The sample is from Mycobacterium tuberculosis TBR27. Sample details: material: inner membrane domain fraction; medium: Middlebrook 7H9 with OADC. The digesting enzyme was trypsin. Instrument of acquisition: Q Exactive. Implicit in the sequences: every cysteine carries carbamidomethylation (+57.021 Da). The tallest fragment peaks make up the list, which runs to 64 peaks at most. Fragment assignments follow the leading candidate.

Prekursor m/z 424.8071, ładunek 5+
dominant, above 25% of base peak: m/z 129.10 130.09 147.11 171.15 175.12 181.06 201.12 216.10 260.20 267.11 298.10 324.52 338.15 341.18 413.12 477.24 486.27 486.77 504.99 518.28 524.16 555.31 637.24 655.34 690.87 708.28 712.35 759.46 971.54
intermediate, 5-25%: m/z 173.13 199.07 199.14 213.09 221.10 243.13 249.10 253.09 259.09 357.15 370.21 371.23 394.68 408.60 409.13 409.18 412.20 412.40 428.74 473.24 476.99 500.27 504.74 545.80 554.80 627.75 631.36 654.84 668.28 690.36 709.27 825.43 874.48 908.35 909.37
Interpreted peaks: 129.10 [y1-18]; 130.09 [y1-17]; 147.11 [y1]; 199.07 [b2-17]; 216.10 [b2]; 260.20 [y2]; 324.52 [y8^3]; 338.15 [internal-AEH]; 341.18 [internal-PDK]; 370.21 [y9^3]; 371.23 [y3-18]; 409.18 [internal-AAEH]; 413.12 [internal-CHD]; 428.74 [y7-18^2]; 486.27 [y8^2]; 500.27 [y4-18]; 518.28 [y4]; 545.80 [y9-18^2]; 554.80 [y9^2]; 555.31 [y9^2 iso1]; 631.36 [y5]; 654.84 [y11^2]; 690.36 [y12^2]; 712.35 [internal-PDKLEE]; 759.46 [y6]; 874.48 [y7]; 971.54 [y8]
Hits:
1. SQCHDLAAEHPDKLEELK: 99%
Modifications: only the fixed ones | Explained intensity: 51%